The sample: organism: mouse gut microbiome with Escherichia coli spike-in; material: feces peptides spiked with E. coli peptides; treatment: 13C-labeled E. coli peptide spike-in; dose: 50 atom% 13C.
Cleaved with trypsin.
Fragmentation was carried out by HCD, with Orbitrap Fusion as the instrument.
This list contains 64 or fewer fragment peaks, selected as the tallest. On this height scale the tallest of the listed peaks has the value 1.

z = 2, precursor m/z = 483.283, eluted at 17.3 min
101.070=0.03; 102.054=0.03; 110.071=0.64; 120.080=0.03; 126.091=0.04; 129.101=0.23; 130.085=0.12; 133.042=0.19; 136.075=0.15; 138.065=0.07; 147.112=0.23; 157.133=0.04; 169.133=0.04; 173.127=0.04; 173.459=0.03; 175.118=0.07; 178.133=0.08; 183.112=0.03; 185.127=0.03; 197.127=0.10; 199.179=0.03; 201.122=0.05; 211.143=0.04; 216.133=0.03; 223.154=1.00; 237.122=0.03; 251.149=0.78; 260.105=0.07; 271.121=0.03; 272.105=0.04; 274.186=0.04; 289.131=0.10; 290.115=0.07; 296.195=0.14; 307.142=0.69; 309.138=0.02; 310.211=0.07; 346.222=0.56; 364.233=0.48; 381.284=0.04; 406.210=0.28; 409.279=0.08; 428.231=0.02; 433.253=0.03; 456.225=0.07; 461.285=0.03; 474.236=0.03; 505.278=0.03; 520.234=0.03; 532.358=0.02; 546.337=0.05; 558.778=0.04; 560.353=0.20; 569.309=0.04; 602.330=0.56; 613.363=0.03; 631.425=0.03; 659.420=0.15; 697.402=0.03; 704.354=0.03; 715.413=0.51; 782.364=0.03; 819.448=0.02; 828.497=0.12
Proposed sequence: HIIPVVC[Carbamidomethyl]K (99%)
Share of listed intensity explained: 85%
Bond coverage: 7 of 7
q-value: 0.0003
Peak identities:
110.071 imm H
129.101 y1-18
130.085 y1-17
133.042 imm C(cam)
147.112 y1
169.133 int PV-28
197.127 int PV
211.143 int IP
223.154 a2
251.149 b2
260.105 int VC[Carbamidomethyl]
289.131 y2-18
290.115 y2-17
296.195 int PVV
307.142 y2
310.211 int IPV
346.222 b3-18
364.233 b3
406.210 y3
409.279 int IPVV
456.225 int PVVC[Carbamidomethyl]
461.285 b4
505.278 y4
532.358 a5
560.353 b5
602.330 y5
631.425 a6
659.420 b6
715.413 y6
819.448 b7
828.497 y7